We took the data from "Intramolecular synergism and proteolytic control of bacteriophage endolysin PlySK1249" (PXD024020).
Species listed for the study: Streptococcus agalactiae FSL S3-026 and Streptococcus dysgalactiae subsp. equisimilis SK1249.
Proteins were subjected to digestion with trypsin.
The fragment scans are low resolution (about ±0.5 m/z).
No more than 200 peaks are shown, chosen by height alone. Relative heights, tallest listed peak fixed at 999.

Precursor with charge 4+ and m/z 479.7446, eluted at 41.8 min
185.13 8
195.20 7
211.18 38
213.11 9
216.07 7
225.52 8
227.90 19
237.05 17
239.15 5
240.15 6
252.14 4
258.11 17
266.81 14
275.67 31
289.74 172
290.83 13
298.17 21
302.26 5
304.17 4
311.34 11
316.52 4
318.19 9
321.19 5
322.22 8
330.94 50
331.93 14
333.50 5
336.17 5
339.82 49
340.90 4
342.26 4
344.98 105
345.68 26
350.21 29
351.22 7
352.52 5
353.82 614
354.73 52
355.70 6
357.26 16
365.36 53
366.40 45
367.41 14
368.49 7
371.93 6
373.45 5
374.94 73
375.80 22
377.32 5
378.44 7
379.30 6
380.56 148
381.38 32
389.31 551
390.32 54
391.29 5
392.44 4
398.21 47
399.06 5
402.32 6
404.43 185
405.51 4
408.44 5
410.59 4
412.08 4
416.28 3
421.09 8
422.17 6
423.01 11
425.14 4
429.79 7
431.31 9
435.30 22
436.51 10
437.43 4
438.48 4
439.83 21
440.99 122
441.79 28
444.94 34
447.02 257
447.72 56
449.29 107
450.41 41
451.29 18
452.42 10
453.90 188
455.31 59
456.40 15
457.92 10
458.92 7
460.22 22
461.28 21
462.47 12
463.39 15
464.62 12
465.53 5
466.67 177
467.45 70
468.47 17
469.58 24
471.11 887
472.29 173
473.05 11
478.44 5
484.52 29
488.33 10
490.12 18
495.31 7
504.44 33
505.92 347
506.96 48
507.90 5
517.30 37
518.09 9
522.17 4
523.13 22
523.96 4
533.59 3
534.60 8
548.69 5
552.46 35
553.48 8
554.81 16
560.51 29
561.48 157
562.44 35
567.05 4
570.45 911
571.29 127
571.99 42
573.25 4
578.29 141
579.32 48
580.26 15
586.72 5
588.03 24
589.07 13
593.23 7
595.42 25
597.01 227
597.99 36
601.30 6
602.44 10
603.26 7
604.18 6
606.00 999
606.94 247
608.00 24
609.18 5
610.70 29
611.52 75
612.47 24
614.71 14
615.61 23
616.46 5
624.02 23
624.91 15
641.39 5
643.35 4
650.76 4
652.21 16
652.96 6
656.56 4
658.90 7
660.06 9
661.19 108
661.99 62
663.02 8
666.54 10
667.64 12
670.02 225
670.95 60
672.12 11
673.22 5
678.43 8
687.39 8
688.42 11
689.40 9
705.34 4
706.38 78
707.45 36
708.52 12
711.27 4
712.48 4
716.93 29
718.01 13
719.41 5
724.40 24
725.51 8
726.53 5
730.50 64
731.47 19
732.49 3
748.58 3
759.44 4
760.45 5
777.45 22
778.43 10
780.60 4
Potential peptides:
1) VHLVEQAETEHGIYYK: 0.99
Chemical formula: C87H130N22O27; Monoisotopic mass: 1914.9476 Da; Precursor mass error: +0.9 ppm; Intensity explained: 52%; Cleavages seen: 6 of 15; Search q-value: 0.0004; Residues the ladder does not order: V1-L3, T9-K16
Interpreted peaks: 606.00 y10²⁺; 570.45 y9²⁺; 353.82 b6²⁺; 389.31 b7²⁺; 505.92 y8²⁺; 447.02 y11³⁺; 597.01 y10-H2O²⁺; 670.02 y11²⁺; 453.90 b8²⁺; 404.43 y10³⁺; 289.74 b5²⁺; 561.48 y9-H2O²⁺; 578.29 b5; 449.29 b4; 706.38 b6; 579.32 b5 13C; 450.41 b4 13C; 707.45 b6 13C; 350.21 b3; 777.45 b7; 778.43 b7 13C; 351.22 b3 13C